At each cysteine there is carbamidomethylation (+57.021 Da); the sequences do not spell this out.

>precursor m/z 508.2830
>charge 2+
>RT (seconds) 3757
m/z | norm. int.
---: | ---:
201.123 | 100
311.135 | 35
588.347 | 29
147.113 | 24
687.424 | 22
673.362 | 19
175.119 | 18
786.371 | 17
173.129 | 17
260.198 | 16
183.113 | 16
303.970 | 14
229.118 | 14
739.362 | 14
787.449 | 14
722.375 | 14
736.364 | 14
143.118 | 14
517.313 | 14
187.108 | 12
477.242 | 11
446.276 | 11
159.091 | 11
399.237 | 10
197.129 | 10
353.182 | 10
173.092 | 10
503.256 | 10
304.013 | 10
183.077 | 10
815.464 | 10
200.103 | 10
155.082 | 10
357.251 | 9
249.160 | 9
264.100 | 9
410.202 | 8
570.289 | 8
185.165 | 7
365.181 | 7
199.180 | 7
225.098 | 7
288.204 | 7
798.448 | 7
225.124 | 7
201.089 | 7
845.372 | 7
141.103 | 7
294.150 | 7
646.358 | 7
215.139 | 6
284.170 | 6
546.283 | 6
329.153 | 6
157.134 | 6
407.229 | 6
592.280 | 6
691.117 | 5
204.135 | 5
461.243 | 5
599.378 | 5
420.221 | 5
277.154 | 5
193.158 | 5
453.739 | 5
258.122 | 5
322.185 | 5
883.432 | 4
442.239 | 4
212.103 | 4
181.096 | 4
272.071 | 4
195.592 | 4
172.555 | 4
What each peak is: 147.11 y1 +K, 260.20 y2 +L, 446.28 y3 +W, 517.31 y4 +A, 588.35 y5 +A, 687.42 y6 +V, 815.46 y7 +Q, 201.09 b2 +EA, 570.29 b6, 798.45 y7-NH3, 183.08 b2-H2O, 311.14 b3-H2O, 410.20 b4-H2O, 173.09 a2, 159.09 immonium W
Potential peptides:
1) EAQVAAWLK (almost certain, 99%)
PTMs: none | Elemental formula: C47H74N12O13 | Precursor error: +1.6 ppm | Explained intensity: 27% | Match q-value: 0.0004 | Protein match: HAUS augmin-like complex subunit 1 (HAUS1, Q2TBK4) | Position in protein: 8-16 | Precursor neutral mass: 1014.551 Da | Residues whose order the peaks leave open: E1-A2

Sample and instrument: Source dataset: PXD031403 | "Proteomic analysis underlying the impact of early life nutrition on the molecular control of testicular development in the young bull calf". Species sampled: Bos taurus. Sample details: material: testes parenchyma. Cleaved with trypsin. The instrument in this experiment was Q Exactive; ions were fragmented by HCD.